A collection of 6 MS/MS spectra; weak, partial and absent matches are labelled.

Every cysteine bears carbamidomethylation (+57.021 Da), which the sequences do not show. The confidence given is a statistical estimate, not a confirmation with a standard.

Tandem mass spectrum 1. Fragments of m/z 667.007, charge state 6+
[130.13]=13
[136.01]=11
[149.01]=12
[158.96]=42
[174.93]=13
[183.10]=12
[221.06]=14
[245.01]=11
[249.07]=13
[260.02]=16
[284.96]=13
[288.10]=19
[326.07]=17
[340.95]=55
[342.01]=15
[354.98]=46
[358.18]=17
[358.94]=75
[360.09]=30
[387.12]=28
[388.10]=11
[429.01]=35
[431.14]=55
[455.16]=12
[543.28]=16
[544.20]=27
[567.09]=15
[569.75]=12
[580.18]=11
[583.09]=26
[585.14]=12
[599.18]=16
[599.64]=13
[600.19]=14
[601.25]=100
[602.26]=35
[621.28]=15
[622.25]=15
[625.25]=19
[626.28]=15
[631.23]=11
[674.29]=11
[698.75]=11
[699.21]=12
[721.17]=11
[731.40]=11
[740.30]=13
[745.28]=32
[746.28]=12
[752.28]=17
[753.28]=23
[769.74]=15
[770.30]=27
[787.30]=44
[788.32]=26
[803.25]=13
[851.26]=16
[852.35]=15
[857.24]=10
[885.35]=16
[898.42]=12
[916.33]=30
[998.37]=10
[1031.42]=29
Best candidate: unidentified
Observed mass: 3995.998 Da

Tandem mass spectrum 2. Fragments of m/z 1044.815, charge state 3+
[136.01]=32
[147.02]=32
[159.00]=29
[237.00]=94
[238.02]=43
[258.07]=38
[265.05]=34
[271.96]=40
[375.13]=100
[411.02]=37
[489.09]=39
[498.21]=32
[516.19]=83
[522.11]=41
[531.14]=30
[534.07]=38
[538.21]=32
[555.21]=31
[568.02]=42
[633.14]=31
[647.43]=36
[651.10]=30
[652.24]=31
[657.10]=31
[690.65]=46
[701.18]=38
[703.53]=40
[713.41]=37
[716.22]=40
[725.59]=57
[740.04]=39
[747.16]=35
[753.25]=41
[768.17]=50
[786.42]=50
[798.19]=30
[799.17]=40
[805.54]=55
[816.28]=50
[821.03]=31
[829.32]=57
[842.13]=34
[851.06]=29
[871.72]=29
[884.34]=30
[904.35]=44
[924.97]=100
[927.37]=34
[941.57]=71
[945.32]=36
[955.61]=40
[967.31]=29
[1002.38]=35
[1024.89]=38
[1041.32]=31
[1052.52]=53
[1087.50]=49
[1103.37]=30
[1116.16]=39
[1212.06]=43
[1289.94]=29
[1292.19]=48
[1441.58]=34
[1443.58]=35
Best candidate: TYSWYSSPLGTAFN[+0.9840]DKEQEIYEFPMK
Certainty: weak
Not ruled out: TYSWYSSPLGTAFNDKEQEIYEFPMK at M+1 - very weak
Observed mass: 3131.423 Da
Marked peaks under the best match:
[136.01]=32 (immonium Y)
[147.02]=32 (y1)
[159.00]=29 (immonium W)
[237.00]=94 (a2)
[238.02]=43 (none)
[258.07]=38 (none)
[265.05]=34 (b2)
[271.96]=40 (none)
[375.13]=100 (y3)
[411.02]=37 (none)
[489.09]=39 (none)
[498.21]=32 (none)
[516.19]=83 (none)
[522.11]=41 (y4)
[531.14]=30 (none)
[534.07]=38 (none)
[538.21]=32 (b4)
[555.21]=31 (none)
[568.02]=42 (none)
[633.14]=31 (none)
[647.43]=36 (none)
[651.10]=30 (y5)
[652.24]=31 (none)
[657.10]=31 (none)
[690.65]=46 (none)
[701.18]=38 (b5)
[703.53]=40 (none)
[713.41]=37 (none)
[716.22]=40 (none)
[725.59]=57 (none)
[740.04]=39 (none)
[747.16]=35 (none)
[753.25]=41 (none)
[768.17]=50 (none)
[786.42]=50 (none)
[798.19]=30 (none)
[799.17]=40 (none)
[805.54]=55 (none)
[816.28]=50 (none)
[821.03]=31 (none)
[829.32]=57 (none)
[842.13]=34 (none)
[851.06]=29 (none)
[871.72]=29 (none)
[884.34]=30 (none)
[904.35]=44 (none)
[924.97]=100 (none)
[927.37]=34 (y7)
[941.57]=71 (none)
[945.32]=36 (y15++)
[955.61]=40 (none)
[967.31]=29 (none)
[1002.38]=35 (none)
[1024.89]=38 (y17++)
[1041.32]=31 (none)
[1052.52]=53 (none)
[1087.50]=49 (none)
[1103.37]=30 (b19++)
[1116.16]=39 (none)
[1212.06]=43 (none)
[1289.94]=29 (y22-NH3++)
[1292.19]=48 (none)
[1441.58]=34 (y11)
[1443.58]=35 (none)

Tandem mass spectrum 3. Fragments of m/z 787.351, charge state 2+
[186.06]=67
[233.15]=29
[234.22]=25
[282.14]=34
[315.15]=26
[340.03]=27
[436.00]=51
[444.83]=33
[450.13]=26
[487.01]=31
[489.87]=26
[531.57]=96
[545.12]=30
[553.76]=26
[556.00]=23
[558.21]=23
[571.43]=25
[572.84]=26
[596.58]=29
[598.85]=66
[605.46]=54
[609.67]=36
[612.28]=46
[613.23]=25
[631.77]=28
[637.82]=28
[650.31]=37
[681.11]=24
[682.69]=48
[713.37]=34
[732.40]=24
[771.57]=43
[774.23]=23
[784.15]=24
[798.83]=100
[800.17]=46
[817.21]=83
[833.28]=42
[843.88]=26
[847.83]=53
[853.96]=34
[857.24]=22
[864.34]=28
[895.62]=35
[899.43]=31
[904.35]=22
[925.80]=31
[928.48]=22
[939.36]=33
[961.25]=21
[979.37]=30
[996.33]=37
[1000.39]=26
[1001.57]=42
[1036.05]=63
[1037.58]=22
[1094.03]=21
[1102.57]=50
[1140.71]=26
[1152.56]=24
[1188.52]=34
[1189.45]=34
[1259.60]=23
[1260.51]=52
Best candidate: NAEASTTVSTVENTQ plus a sodium ion in place of a proton (+21.982 Da), site not determined
Certainty: weak
Observed mass: 1572.687 Da
Marked peaks:
[186.06]=67 (b2)
[233.15]=29 (none)
[234.22]=25 (none)
[282.14]=34 (none)
[315.15]=26 (b3)
[340.03]=27 (none)
[436.00]=51 (none)
[444.83]=33 (none)
[450.13]=26 (none)
[487.01]=31 (none)
[489.87]=26 (none)
[531.57]=96 (none)
[545.12]=30 (none)
[553.76]=26 (none)
[556.00]=23 (none)
[558.21]=23 (none)
[571.43]=25 (none)
[572.84]=26 (none)
[596.58]=29 (none)
[598.85]=66 (none)
[605.46]=54 (none)
[609.67]=36 (none)
[612.28]=46 (y5)
[613.23]=25 (y5 M+1)
[631.77]=28 (none)
[637.82]=28 (none)
[650.31]=37 (none)
[681.11]=24 (none)
[682.69]=48 (none)
[713.37]=34 (y6)
[732.40]=24 (none)
[771.57]=43 (none)
[774.23]=23 (b8)
[784.15]=24 (none)
[798.83]=100 (none)
[800.17]=46 (y7)
[817.21]=83 (none)
[833.28]=42 (none)
[843.88]=26 (none)
[847.83]=53 (none)
[853.96]=34 (none)
[857.24]=22 (none)
[864.34]=28 (none)
[895.62]=35 (none)
[899.43]=31 (y8)
[904.35]=22 (none)
[925.80]=31 (none)
[928.48]=22 (none)
[939.36]=33 (none)
[961.25]=21 (none)
[979.37]=30 (none)
[996.33]=37 (none)
[1000.39]=26 (y9)
[1001.57]=42 (none)
[1036.05]=63 (none)
[1037.58]=22 (none)
[1094.03]=21 (none)
[1102.57]=50 (none)
[1140.71]=26 (none)
[1152.56]=24 (none)
[1188.52]=34 (y11)
[1189.45]=34 (none)
[1259.60]=23 (y12)
[1260.51]=52 (none)

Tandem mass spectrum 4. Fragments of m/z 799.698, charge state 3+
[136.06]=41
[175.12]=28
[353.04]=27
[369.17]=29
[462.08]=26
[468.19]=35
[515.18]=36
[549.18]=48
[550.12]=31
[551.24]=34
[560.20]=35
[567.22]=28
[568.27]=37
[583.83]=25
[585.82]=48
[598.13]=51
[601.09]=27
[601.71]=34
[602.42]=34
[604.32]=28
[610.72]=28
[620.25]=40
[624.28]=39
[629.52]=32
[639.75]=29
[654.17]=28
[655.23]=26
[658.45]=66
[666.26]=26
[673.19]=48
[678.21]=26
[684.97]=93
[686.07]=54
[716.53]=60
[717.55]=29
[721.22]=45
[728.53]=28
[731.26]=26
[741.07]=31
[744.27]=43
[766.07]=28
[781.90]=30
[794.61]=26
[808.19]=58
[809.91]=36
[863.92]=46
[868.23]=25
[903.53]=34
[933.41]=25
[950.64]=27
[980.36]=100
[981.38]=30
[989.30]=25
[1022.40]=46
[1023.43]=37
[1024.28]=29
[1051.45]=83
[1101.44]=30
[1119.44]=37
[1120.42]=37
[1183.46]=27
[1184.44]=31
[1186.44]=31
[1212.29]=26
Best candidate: RPDVVSPGGN[+0.9840]AYGEEM[+15.9949]TATCLR
Certainty: strong
Share of listed intensity explained: 25%
Backbone bonds with an ion: 12 of 21
Protein match: Phycobilisome protein (Tery_3650, Q10YG0)
Location: 62-83
Taxon: Trichodesmium erythraeum
Observed mass: 2396.072 Da
Order not fixed by the main ion series: R1-D3, P7-N10, G13-E15, T19-L21
Marked peaks:
[136.06]=41 (immonium Y)
[175.12]=28 (y1)
[353.04]=27 (none)
[369.17]=29 (b3)
[462.08]=26 (none)
[468.19]=35 (b4)
[515.18]=36 (none)
[549.18]=48 (y4)
[550.12]=31 (none)
[551.24]=34 (none)
[560.20]=35 (none)
[567.22]=28 (b5)
[568.27]=37 (none)
[583.83]=25 (none)
[585.82]=48 (none)
[598.13]=51 (none)
[601.09]=27 (none)
[601.71]=34 (none)
[602.42]=34 (none)
[604.32]=28 (none)
[610.72]=28 (none)
[620.25]=40 (y5)
[624.28]=39 (none)
[629.52]=32 (none)
[639.75]=29 (none)
[654.17]=28 (b6)
[655.23]=26 (none)
[658.45]=66 (none)
[666.26]=26 (none)
[673.19]=48 (none)
[678.21]=26 (none)
[684.97]=93 (none)
[686.07]=54 (none)
[716.53]=60 (none)
[717.55]=29 (none)
[721.22]=45 (y6)
[728.53]=28 (none)
[731.26]=26 (none)
[741.07]=31 (none)
[744.27]=43 (none)
[766.07]=28 (none)
[781.90]=30 (none)
[794.61]=26 (none)
[808.19]=58 (none)
[809.91]=36 (none)
[863.92]=46 (none)
[868.23]=25 (y7)
[903.53]=34 (none)
[933.41]=25 (none)
[950.64]=27 (none)
[980.36]=100 (b10)
[981.38]=30 (b10 M+1)
[989.30]=25 (none)
[1022.40]=46 (none)
[1023.43]=37 (none)
[1024.28]=29 (none)
[1051.45]=83 (b11)
[1101.44]=30 (none)
[1119.44]=37 (none)
[1120.42]=37 (none)
[1183.46]=27 (y10)
[1184.44]=31 (none)
[1186.44]=31 (none)
[1212.29]=26 (none)

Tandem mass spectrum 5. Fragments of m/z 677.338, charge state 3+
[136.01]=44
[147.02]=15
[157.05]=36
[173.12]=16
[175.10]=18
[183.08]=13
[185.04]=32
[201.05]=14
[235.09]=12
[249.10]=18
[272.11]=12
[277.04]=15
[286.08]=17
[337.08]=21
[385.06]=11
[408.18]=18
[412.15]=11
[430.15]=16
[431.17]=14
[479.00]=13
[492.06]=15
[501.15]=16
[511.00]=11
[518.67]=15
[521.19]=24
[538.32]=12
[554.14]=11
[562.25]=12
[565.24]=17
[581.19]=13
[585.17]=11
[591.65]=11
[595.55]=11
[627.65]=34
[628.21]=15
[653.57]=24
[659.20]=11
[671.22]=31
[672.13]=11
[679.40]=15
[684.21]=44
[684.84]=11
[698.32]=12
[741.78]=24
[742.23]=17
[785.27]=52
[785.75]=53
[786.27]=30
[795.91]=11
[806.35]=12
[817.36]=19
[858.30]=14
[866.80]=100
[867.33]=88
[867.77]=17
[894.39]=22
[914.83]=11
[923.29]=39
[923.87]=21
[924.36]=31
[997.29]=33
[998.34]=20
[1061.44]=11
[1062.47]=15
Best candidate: ALLYSDITRPGGN[+0.9840]MYTTR
Certainty: strong
Share of listed intensity explained: 40%
Backbone bonds with an ion: 10 of 17
Protein match: Allophycocyanin, beta subunit (Tery_3649, Q10YG1)
Location: 59-76
Taxon: Trichodesmium erythraeum
Observed mass: 2028.992 Da
Order not fixed by the main ion series: A1-L2, T8-R9, P10-G12, M14-T17
Marked peaks:
[136.01]=44 (immonium Y)
[147.02]=15 (none)
[157.05]=36 (a2 or y1-H2O)
[173.12]=16 (none)
[175.10]=18 (y1)
[183.08]=13 (none)
[185.04]=32 (b2)
[201.05]=14 (none)
[235.09]=12 (none)
[249.10]=18 (none)
[272.11]=12 (none)
[277.04]=15 (none)
[286.08]=17 (none)
[337.08]=21 (none)
[385.06]=11 (none)
[408.18]=18 (none)
[412.15]=11 (none)
[430.15]=16 (none)
[431.17]=14 (none)
[479.00]=13 (none)
[492.06]=15 (none)
[501.15]=16 (none)
[511.00]=11 (none)
[518.67]=15 (none)
[521.19]=24 (none)
[538.32]=12 (none)
[554.14]=11 (none)
[562.25]=12 (none)
[565.24]=17 (none)
[581.19]=13 (none)
[585.17]=11 (none)
[591.65]=11 (none)
[595.55]=11 (none)
[627.65]=34 (y11++)
[628.21]=15 (none)
[653.57]=24 (none)
[659.20]=11 (none)
[671.22]=31 (y5)
[672.13]=11 (y5 M+1)
[679.40]=15 (none)
[684.21]=44 (y12++)
[684.84]=11 (none)
[698.32]=12 (none)
[741.78]=24 (y13++)
[742.23]=17 (none)
[785.27]=52 (none)
[785.75]=53 (y14++)
[786.27]=30 (y6)
[795.91]=11 (none)
[806.35]=12 (none)
[817.36]=19 (none)
[858.30]=14 (none)
[866.80]=100 (y15++)
[867.33]=88 (none)
[867.77]=17 (none)
[894.39]=22 (none)
[914.83]=11 (none)
[923.29]=39 (y16++)
[923.87]=21 (none)
[924.36]=31 (none)
[997.29]=33 (y9)
[998.34]=20 (y9 M+1)
[1061.44]=11 (none)
[1062.47]=15 (none)

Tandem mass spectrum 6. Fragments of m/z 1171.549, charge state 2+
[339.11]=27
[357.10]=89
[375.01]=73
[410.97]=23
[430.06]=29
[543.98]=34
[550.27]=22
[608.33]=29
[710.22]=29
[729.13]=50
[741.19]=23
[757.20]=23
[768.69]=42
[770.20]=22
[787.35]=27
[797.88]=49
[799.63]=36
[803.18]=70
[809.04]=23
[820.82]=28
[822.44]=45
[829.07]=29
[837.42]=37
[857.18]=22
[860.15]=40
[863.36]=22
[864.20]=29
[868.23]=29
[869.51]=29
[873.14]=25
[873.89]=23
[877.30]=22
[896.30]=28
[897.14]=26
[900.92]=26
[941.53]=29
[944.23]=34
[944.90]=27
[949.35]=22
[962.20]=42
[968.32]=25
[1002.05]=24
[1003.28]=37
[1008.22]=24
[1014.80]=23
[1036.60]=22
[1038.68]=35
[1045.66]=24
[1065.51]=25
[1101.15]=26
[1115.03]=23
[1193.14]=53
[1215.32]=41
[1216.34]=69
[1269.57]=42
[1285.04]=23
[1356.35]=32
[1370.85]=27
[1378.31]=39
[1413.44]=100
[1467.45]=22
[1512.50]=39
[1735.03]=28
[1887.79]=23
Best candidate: LDQVPGGYVGSGFSNSGGSN[+0.9840]GASVK
Certainty: weak
Not ruled out: LDQVPGGYVGSGFSN[+0.9840]SGGSNGASVK - very weak
Observed mass: 2341.083 Da
Marked peaks under the best match:
[339.11]=27 (b3-H2O)
[357.10]=89 (b3)
[375.01]=73 (none)
[410.97]=23 (none)
[430.06]=29 (none)
[543.98]=34 (none)
[550.27]=22 (none)
[608.33]=29 (none)
[710.22]=29 (none)
[729.13]=50 (none)
[741.19]=23 (none)
[757.20]=23 (y17++)
[768.69]=42 (none)
[770.20]=22 (none)
[787.35]=27 (none)
[797.88]=49 (none)
[799.63]=36 (none)
[803.18]=70 (none)
[809.04]=23 (none)
[820.82]=28 (none)
[822.44]=45 (none)
[829.07]=29 (none)
[837.42]=37 (none)
[857.18]=22 (none)
[860.15]=40 (none)
[863.36]=22 (none)
[864.20]=29 (y10)
[868.23]=29 (none)
[869.51]=29 (none)
[873.14]=25 (none)
[873.89]=23 (none)
[877.30]=22 (none)
[896.30]=28 (none)
[897.14]=26 (none)
[900.92]=26 (none)
[941.53]=29 (none)
[944.23]=34 (y21++)
[944.90]=27 (none)
[949.35]=22 (none)
[962.20]=42 (none)
[968.32]=25 (b10-H2O)
[1002.05]=24 (none)
[1003.28]=37 (none)
[1008.22]=24 (none)
[1014.80]=23 (none)
[1036.60]=22 (none)
[1038.68]=35 (none)
[1045.66]=24 (none)
[1065.51]=25 (y12)
[1101.15]=26 (none)
[1115.03]=23 (y24++)
[1193.14]=53 (none)
[1215.32]=41 (none)
[1216.34]=69 (none)
[1269.57]=42 (y14)
[1285.04]=23 (none)
[1356.35]=32 (y15)
[1370.85]=27 (none)
[1378.31]=39 (none)
[1413.44]=100 (y16)
[1467.45]=22 (none)
[1512.50]=39 (y17)
[1735.03]=28 (none)
[1887.79]=23 (none)

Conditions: The sample was taken from Trichodesmium erythraeum IMS101. Sample details: strain: IMS101. For digestion, trypsin was used. Instrument for these spectra: Orbitrap Fusion. Fragment masses are of low resolution, good to about 0.5 m/z.